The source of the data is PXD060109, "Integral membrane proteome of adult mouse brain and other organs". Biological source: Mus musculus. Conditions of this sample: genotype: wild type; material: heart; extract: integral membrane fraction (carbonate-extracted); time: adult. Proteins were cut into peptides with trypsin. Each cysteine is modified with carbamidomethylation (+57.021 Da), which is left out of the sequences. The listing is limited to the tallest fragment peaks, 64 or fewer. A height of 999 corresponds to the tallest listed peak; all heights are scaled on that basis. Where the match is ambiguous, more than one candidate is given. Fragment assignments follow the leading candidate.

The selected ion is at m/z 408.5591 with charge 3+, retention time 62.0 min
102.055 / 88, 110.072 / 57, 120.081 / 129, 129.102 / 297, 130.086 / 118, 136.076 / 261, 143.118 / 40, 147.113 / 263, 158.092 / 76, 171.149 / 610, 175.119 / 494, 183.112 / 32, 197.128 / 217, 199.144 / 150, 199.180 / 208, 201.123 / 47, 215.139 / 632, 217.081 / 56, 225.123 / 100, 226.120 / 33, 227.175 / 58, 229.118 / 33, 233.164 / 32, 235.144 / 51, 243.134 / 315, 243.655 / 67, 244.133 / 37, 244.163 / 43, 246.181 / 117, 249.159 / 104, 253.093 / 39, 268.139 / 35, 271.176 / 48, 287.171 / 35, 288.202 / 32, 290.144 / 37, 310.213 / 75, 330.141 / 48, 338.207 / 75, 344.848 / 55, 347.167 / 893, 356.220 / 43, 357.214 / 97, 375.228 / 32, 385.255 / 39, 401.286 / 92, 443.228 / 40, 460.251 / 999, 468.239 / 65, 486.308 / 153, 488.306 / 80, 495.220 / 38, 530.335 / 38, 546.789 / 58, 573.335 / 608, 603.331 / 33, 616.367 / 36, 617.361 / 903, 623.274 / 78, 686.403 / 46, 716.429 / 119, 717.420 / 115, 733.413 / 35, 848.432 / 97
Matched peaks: y1 147.11, y2 246.18, y3 375.23, y4 488.31, b2 229.12, b4 495.22, b5 623.27, y1-H2O 129.10, y1-NH3 130.09, y3-H2O 357.21, y6-H2O++ 356.22, y9-H2O++ 546.79, a2 201.12, immonium E 102.06, immonium H 110.07
Match: LS(fo)HEQLLEVK (speculative, 20%); (fo)-LSHEQLLEVK (speculative, 10%)
Observed mass: 1222.655 Da